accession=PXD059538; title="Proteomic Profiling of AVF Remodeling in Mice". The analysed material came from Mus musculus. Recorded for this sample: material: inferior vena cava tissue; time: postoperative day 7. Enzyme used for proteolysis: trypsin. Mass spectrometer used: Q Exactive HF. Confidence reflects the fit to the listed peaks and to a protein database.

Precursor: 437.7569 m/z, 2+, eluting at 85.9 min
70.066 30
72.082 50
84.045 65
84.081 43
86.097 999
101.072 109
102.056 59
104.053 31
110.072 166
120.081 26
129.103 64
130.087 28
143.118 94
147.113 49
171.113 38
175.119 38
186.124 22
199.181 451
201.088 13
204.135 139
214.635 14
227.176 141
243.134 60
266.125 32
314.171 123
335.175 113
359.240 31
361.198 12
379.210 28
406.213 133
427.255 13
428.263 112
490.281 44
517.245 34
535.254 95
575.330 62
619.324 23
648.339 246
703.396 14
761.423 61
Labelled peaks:
immonium L/I	86.097
a2	199.181
y6	648.339
b2	227.176
y2	204.135
y4	406.213
int(LEA)	314.171
y3	335.175
y5	535.254
immonium E-H2O	84.045
y1-H2O	129.103
y7	761.423
int(LE)	243.134
immonium E	102.056
y1	147.113
immonium K-NH3	84.081
y5-H2O	517.245
immonium M	104.053
y1-NH3	130.087
y2-H2O	186.124
int(EA)	201.088
int(LLEA)	427.255
Top hit: LLLEAMGK
Confidence: 0.99
Calculated monoisotopic mass: 873.4994 Da | Matched intensity: 76% | Bond coverage: 7 of 7 | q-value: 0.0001 | Organism: Mus musculus | Order not shown by the fragments: none